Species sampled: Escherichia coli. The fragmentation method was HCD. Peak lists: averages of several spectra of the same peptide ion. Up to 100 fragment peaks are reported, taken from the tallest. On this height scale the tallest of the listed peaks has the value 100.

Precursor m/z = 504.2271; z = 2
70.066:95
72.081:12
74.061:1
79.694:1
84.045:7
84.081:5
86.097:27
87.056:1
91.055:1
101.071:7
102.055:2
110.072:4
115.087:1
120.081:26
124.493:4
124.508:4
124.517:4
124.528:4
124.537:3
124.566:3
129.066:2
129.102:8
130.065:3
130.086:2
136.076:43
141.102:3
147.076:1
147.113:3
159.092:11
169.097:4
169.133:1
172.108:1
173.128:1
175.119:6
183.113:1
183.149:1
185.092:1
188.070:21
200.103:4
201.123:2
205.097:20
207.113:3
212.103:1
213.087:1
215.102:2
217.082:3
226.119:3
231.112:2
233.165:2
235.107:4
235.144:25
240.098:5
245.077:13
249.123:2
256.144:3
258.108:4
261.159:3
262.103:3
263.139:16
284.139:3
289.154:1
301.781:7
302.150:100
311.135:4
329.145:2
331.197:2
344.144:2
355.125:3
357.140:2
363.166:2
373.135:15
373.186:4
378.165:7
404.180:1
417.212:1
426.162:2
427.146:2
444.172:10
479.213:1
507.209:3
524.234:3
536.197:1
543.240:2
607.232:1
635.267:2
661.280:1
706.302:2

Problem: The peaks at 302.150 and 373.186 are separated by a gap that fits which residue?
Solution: Delta = 71.036; match: alanine (A) (residue mass 71.037).

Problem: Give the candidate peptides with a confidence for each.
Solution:
1) YVDEQAPW, 0.99

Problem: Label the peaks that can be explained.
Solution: 205.097 (y1); 302.150 (y2); 373.186 (y3); 263.139 (b2); 378.165 (b3); 507.209 (b4); 635.267 (b5); 706.302 (b6); 284.139 (y2-H2O); 235.144 (a2); 479.213 (a4); 141.102 (internal-AP-CO); 169.097 (internal-AP); 172.108 (internal-QA-CO); 200.103 (internal-QA); 215.102 (internal-VD); 217.082 (internal-DE-CO); 240.098 (internal-EQ-H2O); 245.077 (internal-DE); 258.108 (internal-EQ); 311.135 (internal-EQA-H2O); 329.145 (internal-EQA); 344.144 (internal-VDE); 355.125 (internal-DEQ-H2O); 373.135 (internal-DEQ); 444.172 (internal-DEQA); 70.066 (imm(P)); 72.081 (imm(V)); 84.045 (imm(E-H2O)); 101.071 (imm(Q)); 102.055 (imm(E)); 136.076 (imm(Y)); 159.092 (imm(W))

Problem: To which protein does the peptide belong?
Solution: Methionine--tRNA ligase (metG, P00959), residues 455 to 462.

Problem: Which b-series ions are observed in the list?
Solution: b2, b3, b4, b5 and b6.

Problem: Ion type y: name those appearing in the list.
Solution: y1, y2 and y3.